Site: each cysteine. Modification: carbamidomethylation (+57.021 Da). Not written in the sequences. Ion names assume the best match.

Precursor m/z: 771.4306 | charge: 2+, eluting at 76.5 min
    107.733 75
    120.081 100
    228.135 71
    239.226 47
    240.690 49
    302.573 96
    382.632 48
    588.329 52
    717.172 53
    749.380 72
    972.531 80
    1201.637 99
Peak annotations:
228.135 → b3
588.329 → y6
972.531 → y10
1201.637 → y12
Possible sequences:
* GLGLTQAEALLEAGAK (0.90)
Modifications: none
Molecular formula: C67H116N18O23
Calculated mass: 1540.8461 Da
Precursor error: +0.4 ppm
Explained intensity: 36%
Cleavages seen: 4 of 15
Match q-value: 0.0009
Source protein: Short chain dehydrogenase (ASPBRDRAFT_55797, A0A1L9UHH4)

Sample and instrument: This sample is of Aspergillus brasiliensis CBS 101740 origin. Sample conditions: strain: CBS 101740; material: conidia; treatment: untreated control; dose: 0 J/cm2. The protease used was trypsin. Tandem mass spectra were obtained on Q Exactive HF.